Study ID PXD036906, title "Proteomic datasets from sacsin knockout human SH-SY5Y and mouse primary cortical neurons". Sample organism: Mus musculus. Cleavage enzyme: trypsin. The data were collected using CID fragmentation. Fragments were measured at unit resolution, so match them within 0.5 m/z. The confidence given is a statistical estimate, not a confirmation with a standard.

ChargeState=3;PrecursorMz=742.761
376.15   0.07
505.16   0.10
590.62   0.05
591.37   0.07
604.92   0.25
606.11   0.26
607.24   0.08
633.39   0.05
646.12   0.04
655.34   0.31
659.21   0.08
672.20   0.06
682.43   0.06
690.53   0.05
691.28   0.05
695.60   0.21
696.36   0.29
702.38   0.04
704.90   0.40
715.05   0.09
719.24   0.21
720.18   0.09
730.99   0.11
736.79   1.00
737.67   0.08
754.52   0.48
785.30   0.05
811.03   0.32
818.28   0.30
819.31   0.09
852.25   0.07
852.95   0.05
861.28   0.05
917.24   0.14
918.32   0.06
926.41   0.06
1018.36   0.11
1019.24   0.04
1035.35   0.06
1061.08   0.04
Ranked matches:
1) (tmt)-VIQVAC(cam)GGGHTVVLTEK(tmt) (confidence 0.99)
Molecular formula: C92[13C]8H170N24[15N]2O28S | Calculated mass: 2225.2608 Da | Explained intensity: 76% | Protein match: X-linked retinitis pigmentosa GTPase regulator (Rpgr, Q9R0X5) | Protein positions: 245-261 | Precursor neutral mass: 2225.261 Da
Marked peaks: 376.15 y1 | 505.16 y2 | 604.92 b10 2+ | 606.11 y3 | 607.24 y3 isotope | 655.34 b11 2+ | 695.60 b12-H2O 2+ | 704.90 b12 2+ | 719.24 y4 | 720.18 y4 isotope | 736.79 precursor-H2O 3+ | 754.52 b13 2+ | 811.03 b14 2+ | 818.28 y5 | 819.31 y5 isotope | 861.28 b15 2+ | 917.24 y6 | 918.32 y6 isotope | 1018.36 y7 | 1019.24 y7 isotope